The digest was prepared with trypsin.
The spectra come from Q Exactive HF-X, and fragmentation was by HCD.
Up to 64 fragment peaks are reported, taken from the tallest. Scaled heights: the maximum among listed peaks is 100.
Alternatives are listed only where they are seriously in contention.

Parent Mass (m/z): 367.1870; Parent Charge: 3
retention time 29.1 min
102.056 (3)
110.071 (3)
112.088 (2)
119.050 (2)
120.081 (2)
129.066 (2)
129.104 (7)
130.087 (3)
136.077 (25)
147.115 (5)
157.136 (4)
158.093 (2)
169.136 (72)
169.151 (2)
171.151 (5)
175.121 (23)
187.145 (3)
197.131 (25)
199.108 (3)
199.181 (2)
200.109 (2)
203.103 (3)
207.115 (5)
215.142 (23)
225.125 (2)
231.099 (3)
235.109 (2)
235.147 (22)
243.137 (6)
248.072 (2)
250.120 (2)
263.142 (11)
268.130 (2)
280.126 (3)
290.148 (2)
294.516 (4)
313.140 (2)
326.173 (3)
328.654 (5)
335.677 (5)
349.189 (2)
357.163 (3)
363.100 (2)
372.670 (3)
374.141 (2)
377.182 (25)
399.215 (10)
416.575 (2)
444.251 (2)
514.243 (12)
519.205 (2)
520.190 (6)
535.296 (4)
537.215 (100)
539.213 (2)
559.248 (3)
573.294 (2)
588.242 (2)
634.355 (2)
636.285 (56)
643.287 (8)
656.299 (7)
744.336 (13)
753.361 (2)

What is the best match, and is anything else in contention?
IEITEN[Deamidated]SHR, 0.99

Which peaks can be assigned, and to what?
175.121 is y1 | 399.215 is y3 | 200.109 is y3^2+ | 514.243 is y4 | 643.287 is y5 | 744.336 is y6 | 372.670 is y6^2+ | 243.137 is b2 | 158.093 is y1-NH3 | 313.140 is y5-H2O^2+ | 225.125 is b2-H2O | 215.142 is a2 | 102.056 is imm E | 110.071 is imm H | 112.088 is imm R-NH3